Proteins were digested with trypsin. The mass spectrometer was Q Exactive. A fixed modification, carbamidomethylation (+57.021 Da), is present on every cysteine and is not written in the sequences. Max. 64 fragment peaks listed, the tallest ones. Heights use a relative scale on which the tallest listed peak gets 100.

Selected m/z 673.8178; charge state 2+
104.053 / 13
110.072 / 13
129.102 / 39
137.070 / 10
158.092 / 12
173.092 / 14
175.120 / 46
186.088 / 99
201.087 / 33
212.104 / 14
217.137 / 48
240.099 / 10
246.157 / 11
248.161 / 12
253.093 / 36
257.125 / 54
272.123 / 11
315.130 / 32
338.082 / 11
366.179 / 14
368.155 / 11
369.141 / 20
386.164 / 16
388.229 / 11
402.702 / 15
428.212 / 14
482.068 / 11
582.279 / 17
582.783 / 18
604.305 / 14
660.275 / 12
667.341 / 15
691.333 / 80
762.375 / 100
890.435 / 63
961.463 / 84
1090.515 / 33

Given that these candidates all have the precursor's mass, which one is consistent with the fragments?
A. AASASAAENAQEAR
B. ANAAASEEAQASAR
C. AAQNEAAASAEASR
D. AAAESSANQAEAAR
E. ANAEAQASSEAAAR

E; ANAEAQASSEAAAR. Counting the matched b and y ions gives 2 for A, 5 for B, 3 for C, 2 for D and 12 for E.

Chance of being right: 99%
Ions assigned: 175.120 (y1 +R) | 246.157 (y2 +A) | 388.229 (y4 +AA) | 604.305 (y6 +SE) | 691.333 (y7 +S) | 762.375 (y8 +A) | 890.435 (y9 +Q) | 961.463 (y10 +A) | 1090.515 (y11 +E) | 186.088 (b2 +AN) | 257.125 (b3 +A) | 386.164 (b4 +E) | 240.099 (b3-NH3) | 368.155 (b4-H2O) | 369.141 (b4-NH3) | 158.092 (a2) | 173.092 (AE-CO internal) | 201.087 (AE internal) | 272.123 (AEA internal) | 315.130 (NAE internal)